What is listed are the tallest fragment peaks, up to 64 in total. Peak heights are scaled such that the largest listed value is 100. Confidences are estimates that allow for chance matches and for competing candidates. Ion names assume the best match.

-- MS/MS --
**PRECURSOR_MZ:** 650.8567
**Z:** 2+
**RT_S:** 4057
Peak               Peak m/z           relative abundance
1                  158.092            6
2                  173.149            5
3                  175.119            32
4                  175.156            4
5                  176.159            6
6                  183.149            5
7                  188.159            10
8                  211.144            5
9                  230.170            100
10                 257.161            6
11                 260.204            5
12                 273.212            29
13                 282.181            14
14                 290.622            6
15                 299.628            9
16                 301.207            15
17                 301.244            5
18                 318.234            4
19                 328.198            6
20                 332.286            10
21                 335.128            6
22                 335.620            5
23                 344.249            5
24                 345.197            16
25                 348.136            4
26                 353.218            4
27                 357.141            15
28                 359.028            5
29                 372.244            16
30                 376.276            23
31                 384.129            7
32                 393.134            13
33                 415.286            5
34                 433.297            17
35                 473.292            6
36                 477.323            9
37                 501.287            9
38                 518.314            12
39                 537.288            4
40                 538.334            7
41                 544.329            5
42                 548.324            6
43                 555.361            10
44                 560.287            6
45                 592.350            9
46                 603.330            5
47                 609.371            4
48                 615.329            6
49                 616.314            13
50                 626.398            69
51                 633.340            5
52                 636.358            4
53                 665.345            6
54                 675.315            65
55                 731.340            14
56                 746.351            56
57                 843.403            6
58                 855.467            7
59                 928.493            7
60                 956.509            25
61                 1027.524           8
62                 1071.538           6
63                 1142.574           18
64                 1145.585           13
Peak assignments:
175.119,y1 +R
555.361,y5
626.398,y6 +A
855.467,y9 +GGD
956.509,y10 +T
345.197,b1 +[TMT6plex]-D
560.287,b4 +TGG
675.315,b5 +D
746.351,b6 +A
843.403,b7 +P
1027.524,b9 +LA
158.092,y1-17
257.161,y2-17
328.198,y3-17
538.334,y5-17
609.371,y6-17
282.181,int(APL)
353.218,int(APLA)
230.170,cleaved tag
Call: [TMT6plex]-DTGGDAPLAVR
Confidence: very strong
Mods: a TMT 6/10/11-plex tag on the N-terminus
Precursor error: +0.2 ppm
Explained intensity: 53%
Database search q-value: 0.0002

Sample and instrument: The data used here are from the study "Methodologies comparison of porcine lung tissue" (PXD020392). Sample organism: Sus scrofa domesticus. Recorded for this sample: material: lung tissue; tmt mix: control and hydrogen sulfide inhalation lung samples; fraction: fraction 4. The digest was prepared with trypsin. The peptide ions were fragmented by HCD; the mass spectrometer was Orbitrap Fusion Lumos.